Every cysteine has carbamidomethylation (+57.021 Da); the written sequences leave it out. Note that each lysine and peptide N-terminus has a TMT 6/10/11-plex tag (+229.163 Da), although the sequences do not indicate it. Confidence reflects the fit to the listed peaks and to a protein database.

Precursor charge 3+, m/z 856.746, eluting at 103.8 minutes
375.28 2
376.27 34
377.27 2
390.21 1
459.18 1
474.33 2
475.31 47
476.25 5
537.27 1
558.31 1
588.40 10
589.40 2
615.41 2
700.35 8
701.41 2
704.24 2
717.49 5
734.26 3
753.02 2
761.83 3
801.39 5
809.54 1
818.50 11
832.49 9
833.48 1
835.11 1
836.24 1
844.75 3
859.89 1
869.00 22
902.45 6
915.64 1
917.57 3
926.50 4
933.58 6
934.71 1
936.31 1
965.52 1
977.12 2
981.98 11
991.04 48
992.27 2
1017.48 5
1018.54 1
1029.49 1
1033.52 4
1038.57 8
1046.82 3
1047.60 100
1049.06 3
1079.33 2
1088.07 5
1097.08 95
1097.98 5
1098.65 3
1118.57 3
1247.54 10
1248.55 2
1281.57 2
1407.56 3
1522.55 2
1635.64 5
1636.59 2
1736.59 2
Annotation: 376.27 is y(1)+ +K | 475.31 is y(2)+ +V | 588.40 is y(3)+ +I | 717.49 is y(4)+ +E | 832.49 is y(5)+ +D | 933.58 is y(6)+ +T | 390.21 is b(1)+ +C | 537.27 is b(2)+ +F | 700.35 is b(3)+ +Y | 801.39 is b(4)+ +T | 902.45 is b(5)+ +T | 1017.48 is b(6)+ +D | 1118.57 is b(7)+ +T | 1247.54 is b(8)+ +E | 1407.56 is b(9)+ +C | 1522.55 is b(10)+ +D | 761.83 is b(10)++ | 1635.64 is b(11)+ +L | 818.50 is b(11)++ | 869.00 is b(12)++ +T | 991.04 is b(14)++ +DE | 1047.60 is b(15)++ +I | 1097.08 is b(16)++ +V | 917.57 is b(13)-H2O++ | 981.98 is b(14)-H2O++ | 1038.57 is b(15)-H2O++ | 1088.07 is b(16)-H2O++ | 377.27 is y(1)+ isotope | 476.25 is y(2)+ isotope | 589.40 is y(3)+ isotope | 701.41 is b(3)+ isotope | 833.48 is y(5)+ isotope | 934.71 is y(6)+ isotope | 1018.54 is b(6)+ isotope | 1248.55 is b(8)+ isotope | 1636.59 is b(11)+ isotope
Ranking: {"CFYTTDTECDLTDEIVK": "firm"}
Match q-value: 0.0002
Measured neutral mass: 2567.216 Da
Residues the ladder does not order: none

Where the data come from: The sample was taken from Homo sapiens. The sample: fraction: 17. Digestion: trypsin. Instrument: Orbitrap Fusion Lumos; fragmentation: CID. Low-resolution MS/MS; allow 0.5 m/z on fragment masses.